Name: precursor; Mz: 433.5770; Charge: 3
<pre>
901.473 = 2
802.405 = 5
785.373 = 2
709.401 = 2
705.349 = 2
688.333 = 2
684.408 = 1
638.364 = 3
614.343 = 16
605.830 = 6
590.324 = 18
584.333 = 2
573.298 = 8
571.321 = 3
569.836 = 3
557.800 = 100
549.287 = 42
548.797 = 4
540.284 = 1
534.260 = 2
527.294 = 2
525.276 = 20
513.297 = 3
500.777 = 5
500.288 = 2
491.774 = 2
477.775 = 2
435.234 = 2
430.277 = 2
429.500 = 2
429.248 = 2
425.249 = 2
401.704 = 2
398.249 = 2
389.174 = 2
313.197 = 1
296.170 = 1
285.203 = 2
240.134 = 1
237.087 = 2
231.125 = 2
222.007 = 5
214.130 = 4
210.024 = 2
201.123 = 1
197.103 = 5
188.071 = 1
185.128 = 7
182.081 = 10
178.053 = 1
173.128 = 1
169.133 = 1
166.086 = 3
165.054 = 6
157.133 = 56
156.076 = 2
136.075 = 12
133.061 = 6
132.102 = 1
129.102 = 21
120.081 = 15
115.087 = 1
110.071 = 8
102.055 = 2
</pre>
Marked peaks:
133.06,y1
590.32,y5
705.35,y6
802.41,y7
401.70,y7^2
901.47,y8
557.80,y10^2
614.34,y11^2
185.13,b2
398.25,b4
709.40,b7
527.29,b10^2
573.30,y5-17
785.37,y7-17
548.80,y10-18^2
549.29,y10-17^2
605.83,y11-17^2
157.13,a2
173.13,int(SL-28)
201.12,int(SL)
214.13,int(GR)
313.20,int(GRV)
ID: AIGRVPDTRSLN [99%]
Modifications: none | Formula: C54H95N19O18 | Theoretical neutral mass: 1297.7102 Da | Precursor error: -0.8 ppm | Explained intensity: 63% | Backbone bonds with an ion: 8 of 11 | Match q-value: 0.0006 | Precursor neutral mass: 1297.709 Da | Termini: one end was not made by the enzyme

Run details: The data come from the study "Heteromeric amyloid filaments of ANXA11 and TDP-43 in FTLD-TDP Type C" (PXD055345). In terms of species, the sample is from Homo sapiens. Sample details: material: prefrontal cortex, sarkosyl-insoluble filament extract; clinical group: FTLD-TDP type C; extract: sarkosyl-insoluble, chymotrypsin digest; fraction: 3. Protease used: chymotrypsin. Acquired on Q Exactive Plus with HCD.